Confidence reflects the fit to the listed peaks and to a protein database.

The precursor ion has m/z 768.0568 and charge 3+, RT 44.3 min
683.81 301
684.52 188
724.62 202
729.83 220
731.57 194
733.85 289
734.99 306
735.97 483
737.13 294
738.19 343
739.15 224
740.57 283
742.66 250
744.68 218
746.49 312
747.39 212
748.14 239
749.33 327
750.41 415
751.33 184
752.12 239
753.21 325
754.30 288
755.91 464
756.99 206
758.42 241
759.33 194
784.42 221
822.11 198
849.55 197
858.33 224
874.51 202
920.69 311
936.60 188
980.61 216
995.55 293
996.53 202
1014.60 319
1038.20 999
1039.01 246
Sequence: VKDSDDVPMVLVGNKC(cam)DLAAR
Confidence in the match: 0.90
Next best: none close
Modifications: carbamidomethylation on C16
Calculated mass: 2301.1457 Da
Precursor mass error: +1.2 ppm
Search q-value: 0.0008
Observed mass: 2301.149 Da
What each peak is: 822.11 is y15++ | 980.61 is y18++ | 1038.20 is y19++

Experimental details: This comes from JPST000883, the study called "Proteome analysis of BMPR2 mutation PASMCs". Sample from Mus musculus. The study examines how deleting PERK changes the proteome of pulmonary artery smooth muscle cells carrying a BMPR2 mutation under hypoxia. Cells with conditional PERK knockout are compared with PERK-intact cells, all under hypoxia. Sample conditions: material: pulmonary artery smooth muscle cells; genotype: BMPR2 mutant, PERK conditional knockout; treatment: hypoxia. Protease: trypsin. The instrument used was Orbitrap Fusion ETD. The fragment scans are low resolution (about ±0.5 m/z).